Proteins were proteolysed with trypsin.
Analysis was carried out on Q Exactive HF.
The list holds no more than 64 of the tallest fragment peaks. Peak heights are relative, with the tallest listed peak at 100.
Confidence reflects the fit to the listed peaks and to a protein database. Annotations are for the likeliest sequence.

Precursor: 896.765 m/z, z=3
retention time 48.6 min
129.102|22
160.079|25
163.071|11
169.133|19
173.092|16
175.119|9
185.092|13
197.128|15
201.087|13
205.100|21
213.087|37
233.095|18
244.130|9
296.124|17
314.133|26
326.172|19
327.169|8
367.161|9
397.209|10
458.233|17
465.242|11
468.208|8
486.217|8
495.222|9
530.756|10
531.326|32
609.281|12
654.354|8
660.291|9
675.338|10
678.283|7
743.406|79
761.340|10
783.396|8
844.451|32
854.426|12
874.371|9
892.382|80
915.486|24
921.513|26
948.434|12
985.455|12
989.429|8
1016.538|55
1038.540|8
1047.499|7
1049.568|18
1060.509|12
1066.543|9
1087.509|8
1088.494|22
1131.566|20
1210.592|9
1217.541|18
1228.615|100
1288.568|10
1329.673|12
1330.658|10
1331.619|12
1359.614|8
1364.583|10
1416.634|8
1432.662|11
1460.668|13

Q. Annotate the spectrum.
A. 1228.62 -> y12, 892.38 -> b8, 743.41 -> y7, 1016.54 -> y10, 213.09 -> int. DP, 844.45 -> y8, 531.33 -> y5, 314.13 -> int. TPD, 915.49 -> y9, 1088.49 -> b10, 205.10 -> a2, 1131.57 -> y11, 169.13 -> int. PV-CO, 326.17 -> int. PVE, 1217.54 -> b11, 233.10 -> b2, 296.12 -> int. TPD-H2O, 458.23 -> int. DSRV, 173.09 -> int. AT, 197.13 -> int. PV, 185.09 -> int. DP-CO, 1460.67 -> b14, 201.09 -> int. EA, 1331.62 -> a13, 609.28 -> b11^2, 1060.51 -> a10, 1329.67 -> y13, 1432.66 -> a14, 163.07 -> y2, 1288.57 -> b12, 397.21 -> int. PVEA, 244.13 -> y3-H2O, 874.37 -> b8-H2O, 495.22 -> b9^2, 1210.59 -> y12-H2O, 486.22 -> b9-H2O^2, 989.43 -> b9, 1359.61 -> b13, 678.28 -> b6

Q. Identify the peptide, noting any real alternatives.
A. MTSDSRVDPVEAATPDTATPDRLVSG
Certainty: 99%

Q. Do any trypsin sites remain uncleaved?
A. missed=2; after R6 and R22.

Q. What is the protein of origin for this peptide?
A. tRNA-dihydrouridine(16/17) synthase [NAD(P)(+)] (CNMCM8927_000529, A0AAN5YJQ5, Aspergillus lentulus), residues 506 to 531 (not unique: other genes encoding it, 1).

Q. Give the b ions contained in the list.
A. b2, b6, b8, b9, b10, b11, b12, b13 and b14.